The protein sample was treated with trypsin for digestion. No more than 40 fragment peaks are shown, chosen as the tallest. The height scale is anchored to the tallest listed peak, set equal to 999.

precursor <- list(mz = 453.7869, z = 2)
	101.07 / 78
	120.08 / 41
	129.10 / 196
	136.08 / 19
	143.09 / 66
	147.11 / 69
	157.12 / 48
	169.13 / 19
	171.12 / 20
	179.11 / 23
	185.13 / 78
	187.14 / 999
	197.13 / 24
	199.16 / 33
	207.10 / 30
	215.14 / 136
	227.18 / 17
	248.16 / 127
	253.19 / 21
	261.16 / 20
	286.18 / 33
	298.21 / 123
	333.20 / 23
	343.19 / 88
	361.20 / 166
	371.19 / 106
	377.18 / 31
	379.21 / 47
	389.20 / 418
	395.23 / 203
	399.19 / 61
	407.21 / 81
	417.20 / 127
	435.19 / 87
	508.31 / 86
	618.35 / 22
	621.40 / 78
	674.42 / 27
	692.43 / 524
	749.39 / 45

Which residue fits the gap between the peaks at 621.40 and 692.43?
Between the peaks lies a gap of 71.03, matching alanine (A), for which the residue mass is 71.04.

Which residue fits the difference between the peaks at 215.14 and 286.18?
A gap of 71.04 fits alanine (A), residue mass 71.04.

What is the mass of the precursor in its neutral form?
The value is 905.559 Da, the product of (m/z − 1.00728) and 2.

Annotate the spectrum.
| m/z | ion |
|---|---|
| 120.08 | F immonium |
| 129.10 | y1-H2O |
| 185.13 | int IA |
| 187.14 | a2 |
| 197.13 | b2-H2O |
| 215.14 | b2 |
| 227.18 | int LI |
| 248.16 | y2 |
| 261.16 | int IF |
| 286.18 | b3 |
| 298.21 | int IAL |
| 395.23 | y3 |
| 508.31 | y4 |
| 621.40 | y5 |
| 674.42 | y6-H2O |
| 692.43 | y6 |

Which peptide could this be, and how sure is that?
TIALIFTK
Match confidence: confident, 99%

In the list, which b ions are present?
b2 and b3.